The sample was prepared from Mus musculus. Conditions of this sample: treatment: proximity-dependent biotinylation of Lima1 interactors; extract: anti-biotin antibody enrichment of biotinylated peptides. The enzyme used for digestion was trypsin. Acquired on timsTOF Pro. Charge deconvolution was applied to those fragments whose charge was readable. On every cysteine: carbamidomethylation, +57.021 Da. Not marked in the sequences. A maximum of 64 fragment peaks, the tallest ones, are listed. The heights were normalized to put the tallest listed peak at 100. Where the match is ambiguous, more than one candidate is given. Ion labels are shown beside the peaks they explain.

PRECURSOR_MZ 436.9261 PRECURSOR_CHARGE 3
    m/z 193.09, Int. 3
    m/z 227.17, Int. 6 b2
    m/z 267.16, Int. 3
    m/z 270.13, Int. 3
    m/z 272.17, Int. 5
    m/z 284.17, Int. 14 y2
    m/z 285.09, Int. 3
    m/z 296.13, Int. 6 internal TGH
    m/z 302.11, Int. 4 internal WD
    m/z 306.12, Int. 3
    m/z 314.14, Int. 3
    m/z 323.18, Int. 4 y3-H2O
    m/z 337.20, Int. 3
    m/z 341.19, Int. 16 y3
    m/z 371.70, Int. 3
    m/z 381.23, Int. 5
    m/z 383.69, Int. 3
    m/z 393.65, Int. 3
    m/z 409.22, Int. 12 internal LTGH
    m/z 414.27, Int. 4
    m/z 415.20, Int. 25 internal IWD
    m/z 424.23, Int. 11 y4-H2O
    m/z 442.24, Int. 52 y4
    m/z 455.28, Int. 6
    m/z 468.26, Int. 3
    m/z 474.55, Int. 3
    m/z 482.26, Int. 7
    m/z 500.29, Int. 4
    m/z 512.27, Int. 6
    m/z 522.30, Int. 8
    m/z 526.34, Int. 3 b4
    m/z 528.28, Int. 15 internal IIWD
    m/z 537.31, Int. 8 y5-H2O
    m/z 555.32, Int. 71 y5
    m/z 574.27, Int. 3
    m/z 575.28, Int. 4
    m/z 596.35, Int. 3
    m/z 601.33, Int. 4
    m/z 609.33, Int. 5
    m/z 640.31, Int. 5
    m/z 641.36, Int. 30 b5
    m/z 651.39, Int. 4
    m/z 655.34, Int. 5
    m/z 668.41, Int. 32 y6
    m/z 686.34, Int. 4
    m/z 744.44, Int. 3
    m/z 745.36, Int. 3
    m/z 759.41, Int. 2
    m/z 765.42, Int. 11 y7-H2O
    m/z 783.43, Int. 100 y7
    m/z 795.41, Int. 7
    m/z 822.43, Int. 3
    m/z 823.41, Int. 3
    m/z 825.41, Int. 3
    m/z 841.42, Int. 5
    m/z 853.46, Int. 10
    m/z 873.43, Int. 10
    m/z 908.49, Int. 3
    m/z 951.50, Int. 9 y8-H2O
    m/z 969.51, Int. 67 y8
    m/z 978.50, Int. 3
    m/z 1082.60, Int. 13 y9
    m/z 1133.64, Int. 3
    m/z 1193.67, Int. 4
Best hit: IIIWDILTGHK
Confidence in the match: 0.99
Modifications: none; Precursor error: -2.8 ppm; Cleavages seen: 8 of 10; Source protein: Eukaryotic translation initiation factor 3 subunit B (Eif3b, Q8JZQ9); Protein positions: 393-403; Organism: Mus musculus; Order not shown by the fragments: H10-K11